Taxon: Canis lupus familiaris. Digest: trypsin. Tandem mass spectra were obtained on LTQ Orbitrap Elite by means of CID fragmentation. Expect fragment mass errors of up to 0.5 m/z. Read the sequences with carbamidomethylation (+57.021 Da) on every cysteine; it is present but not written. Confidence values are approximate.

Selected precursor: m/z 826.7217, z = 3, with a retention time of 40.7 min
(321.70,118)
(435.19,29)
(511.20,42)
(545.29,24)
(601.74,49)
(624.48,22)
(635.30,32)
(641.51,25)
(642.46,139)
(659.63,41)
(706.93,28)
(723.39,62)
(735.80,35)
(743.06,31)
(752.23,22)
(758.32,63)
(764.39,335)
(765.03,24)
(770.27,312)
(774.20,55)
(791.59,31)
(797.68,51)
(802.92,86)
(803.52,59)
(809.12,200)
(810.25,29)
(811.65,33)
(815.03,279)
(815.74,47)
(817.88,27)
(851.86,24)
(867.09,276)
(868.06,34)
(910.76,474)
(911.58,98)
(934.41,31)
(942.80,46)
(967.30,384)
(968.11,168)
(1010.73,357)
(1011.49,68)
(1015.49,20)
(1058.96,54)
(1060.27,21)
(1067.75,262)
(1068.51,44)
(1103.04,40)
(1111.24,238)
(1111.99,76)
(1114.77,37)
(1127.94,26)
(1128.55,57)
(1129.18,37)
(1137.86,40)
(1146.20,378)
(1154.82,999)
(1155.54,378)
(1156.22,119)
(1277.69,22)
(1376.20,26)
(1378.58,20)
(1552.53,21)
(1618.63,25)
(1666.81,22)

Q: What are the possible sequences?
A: AVSSNSLSDATEDDSLEDPRLEK (99%)

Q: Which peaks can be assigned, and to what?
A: 1154.82 (y21++), 910.76 (y16++), 967.30 (y17++ or b19++), 1010.73 (y18++), 770.27 (y21+++), 867.09 (y15++), 1067.75 (y19++), 1111.24 (y20++), 809.12 (y14++), 642.46 (y5), 321.70 (y5++), 723.39 (y12++), 774.20 (y13++), 545.29 (y4), 624.48 (y5-H2O), 1277.69 (b13), 1015.49 (b11-H2O)

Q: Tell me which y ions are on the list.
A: y4, y5, y12, y13, y14, y15, y16, y18, y19, y20 and y21.

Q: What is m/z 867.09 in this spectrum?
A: Ion y15++ is the peak at m/z 867.09: the last 15 residues (DATEDDSLEDPRLEK), charge 2+.

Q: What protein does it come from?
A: LDL receptor related protein associated protein 1 (A0A8C0RWX1), residues 173 to 195; it is shared, with other genes numbering 4.

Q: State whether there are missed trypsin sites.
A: 1, after R20.